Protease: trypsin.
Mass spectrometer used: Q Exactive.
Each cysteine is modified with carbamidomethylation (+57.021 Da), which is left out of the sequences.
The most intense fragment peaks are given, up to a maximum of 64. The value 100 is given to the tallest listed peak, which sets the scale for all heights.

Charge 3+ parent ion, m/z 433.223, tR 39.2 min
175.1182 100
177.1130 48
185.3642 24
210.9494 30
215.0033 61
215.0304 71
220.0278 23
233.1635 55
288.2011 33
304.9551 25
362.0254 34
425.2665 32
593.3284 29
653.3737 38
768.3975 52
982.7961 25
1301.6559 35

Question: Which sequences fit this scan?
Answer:
* IFDGPDEVHLR	confident

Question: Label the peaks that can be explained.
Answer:
y1	175.1182
y2	288.2011
y3	425.2665
y5	653.3737
y6	768.3975
a2	233.1635

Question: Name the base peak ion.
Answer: m/z 175.1182 is due to y1, that is, the last residue (R), charge 1+.